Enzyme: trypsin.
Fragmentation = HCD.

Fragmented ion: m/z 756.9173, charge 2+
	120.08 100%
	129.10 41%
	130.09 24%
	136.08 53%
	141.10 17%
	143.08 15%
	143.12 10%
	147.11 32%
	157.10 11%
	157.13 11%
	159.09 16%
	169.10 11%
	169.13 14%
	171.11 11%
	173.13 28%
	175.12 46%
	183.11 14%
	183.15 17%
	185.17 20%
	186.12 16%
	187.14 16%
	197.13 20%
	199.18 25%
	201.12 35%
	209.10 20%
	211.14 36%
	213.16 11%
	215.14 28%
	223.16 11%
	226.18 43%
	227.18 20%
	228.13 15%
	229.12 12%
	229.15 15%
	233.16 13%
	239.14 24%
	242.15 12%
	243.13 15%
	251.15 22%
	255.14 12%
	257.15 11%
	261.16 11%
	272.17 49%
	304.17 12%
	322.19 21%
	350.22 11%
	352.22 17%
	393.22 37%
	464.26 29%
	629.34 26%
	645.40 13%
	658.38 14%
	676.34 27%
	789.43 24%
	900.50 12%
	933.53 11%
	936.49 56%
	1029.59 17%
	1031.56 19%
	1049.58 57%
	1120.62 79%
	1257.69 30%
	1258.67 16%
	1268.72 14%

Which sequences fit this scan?
1. [+43.0058]-VLHALFLFQEPR: 0.99

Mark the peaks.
[(120.08, "immonium F"), (143.08, "b1"), (175.12, "y1"), (255.14, "y2-NH3"), (272.17, "y2"), (322.19, "LHA internal"), (393.22, "b3"), (464.26, "b4"), (629.34, "y10 2+"), (676.34, "y5"), (789.43, "y6"), (936.49, "y7"), (1031.56, "y8-H2O"), (1049.58, "y8"), (1120.62, "y9"), (1257.69, "y10")]

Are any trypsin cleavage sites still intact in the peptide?
It has none.